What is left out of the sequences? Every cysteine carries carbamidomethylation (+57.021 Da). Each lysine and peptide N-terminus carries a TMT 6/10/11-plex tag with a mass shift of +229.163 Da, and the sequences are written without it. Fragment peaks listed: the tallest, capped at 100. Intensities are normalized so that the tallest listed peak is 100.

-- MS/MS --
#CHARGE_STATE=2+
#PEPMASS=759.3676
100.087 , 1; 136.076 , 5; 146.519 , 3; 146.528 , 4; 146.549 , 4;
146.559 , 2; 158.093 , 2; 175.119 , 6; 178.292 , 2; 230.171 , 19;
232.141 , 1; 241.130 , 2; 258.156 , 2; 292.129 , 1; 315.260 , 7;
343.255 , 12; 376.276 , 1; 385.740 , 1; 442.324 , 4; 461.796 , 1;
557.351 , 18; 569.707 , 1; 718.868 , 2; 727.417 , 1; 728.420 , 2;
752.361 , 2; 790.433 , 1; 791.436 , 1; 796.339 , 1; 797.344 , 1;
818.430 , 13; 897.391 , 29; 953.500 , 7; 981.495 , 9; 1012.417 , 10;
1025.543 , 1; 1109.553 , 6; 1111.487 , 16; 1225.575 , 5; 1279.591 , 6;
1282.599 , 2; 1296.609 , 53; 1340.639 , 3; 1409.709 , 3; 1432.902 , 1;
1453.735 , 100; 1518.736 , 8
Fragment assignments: 175.119 -> y1, 343.255 -> b1, 442.324 -> b2, 557.351 -> b3, 818.430 -> b5, 981.495 -> b6, 1109.553 -> b7, 158.093 -> y1-17, 258.156 -> y2-64, 796.339 -> y6-64, 897.391 -> y7-64, 1012.417 -> y8-64, 1111.487 -> y9-64, 315.260 -> a1, 790.433 -> a5, 953.500 -> a6, 136.076 -> Imm-Y, 230.171 -> tag ion
Top hit: LVDTCYQSM(ox)R, probability 99%
Monoisotopic mass: 1516.7217 Da | Precursor error: -0.7 ppm | Intensity explained: 44% | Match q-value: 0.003 | Protein's organism: Mus musculus | Residues whose order the peaks leave open: T4-C5, S8-M9

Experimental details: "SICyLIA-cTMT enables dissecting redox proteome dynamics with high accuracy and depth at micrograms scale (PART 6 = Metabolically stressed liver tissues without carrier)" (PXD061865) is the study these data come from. Sample species: Mus musculus. The protease used was trypsin. Measured on Orbitrap Fusion Lumos. Multiply charged fragments may be listed at their singly charged m/z, since the data were charge-deconvoluted.